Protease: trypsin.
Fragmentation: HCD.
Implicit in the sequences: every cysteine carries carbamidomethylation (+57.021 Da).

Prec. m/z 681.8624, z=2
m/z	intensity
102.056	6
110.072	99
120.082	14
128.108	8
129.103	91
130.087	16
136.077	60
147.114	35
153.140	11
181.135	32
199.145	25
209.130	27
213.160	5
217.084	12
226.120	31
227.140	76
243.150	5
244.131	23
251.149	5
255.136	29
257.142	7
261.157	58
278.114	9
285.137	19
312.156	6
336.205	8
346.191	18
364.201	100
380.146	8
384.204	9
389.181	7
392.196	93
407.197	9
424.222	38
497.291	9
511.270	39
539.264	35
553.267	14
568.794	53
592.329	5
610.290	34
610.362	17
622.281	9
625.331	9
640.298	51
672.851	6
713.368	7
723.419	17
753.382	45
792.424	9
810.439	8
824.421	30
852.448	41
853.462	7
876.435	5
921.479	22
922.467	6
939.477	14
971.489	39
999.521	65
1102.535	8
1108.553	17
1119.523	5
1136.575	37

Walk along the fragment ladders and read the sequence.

Precursor at m/z 681.8624 and 2+, hence neutral mass 1361.710 Da.

We read the y series from the C-terminus, starting from water plus a proton (19.018):
y1 147.114: +128.096 = K
y2 261.157: +114.043 = N
y3 424.222: +163.065 = Y
y4 553.267: +129.045 = E
y5 640.298: +87.031 = S
y6 753.382: +113.084 = L/I
y7 852.448: +99.066 = V
y8 999.521: +147.073 = F
y9 1136.575: +137.054 = H
What is left from the last y ion to MH+: 226.14 = residues not identified by this step

b series from the N-terminal end, starting value H+ (1.007):
b? 227.140: +226.133 = residues not identified by this step
b? 364.201: +137.061 = H
b? 511.270: +147.069 = F
b? 723.419: +212.149 = a gap, perhaps L/I + V

What the steps support is (226.133 Da)HFVLSEYNK; they leave the rest open. L is written for L/I.

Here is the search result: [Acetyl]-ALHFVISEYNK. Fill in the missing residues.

[Acetyl]-AL weighs 226.132, for the gap of 226.133.
Peptide mass: 1361.698 Da (calculated).

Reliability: 0.90
Matched peaks:
* 364.201 = b3
* 110.072 = imm H
* 129.103 = y1-H2O
* 227.140 = b2
* 999.521 = y8
* 136.077 = imm Y
* 261.157 = y2
* 568.794 = y9²⁺
* 640.298 = y5
* 753.382 = y6
* 852.448 = y7
* 511.270 = b4
* 424.222 = y3
* 1136.575 = y9
* 147.114 = y1
* 209.130 = b2-H2O
* 199.145 = a2
* 244.131 = y2-NH3
* 921.479 = b8-H2O
* 285.137 = int HF
* 346.191 = b3-H2O
* 723.419 = b6
* 130.087 = y1-NH3
* 553.267 = y4
* 120.082 = imm F
* 217.084 = int SE
* 625.331 = y10²⁺
* 497.291 = int LHFV
* 384.204 = int HFV
* 407.197 = y3-NH3
* 622.281 = y5-H2O
* 278.114 = int YN
* 336.205 = a3
* 380.146 = int SEY
* 257.142 = int HF-CO
* 672.851 = precursor-H2O²⁺
* 102.056 = imm E
* 592.329 = b5-H2O
* 213.160 = int VI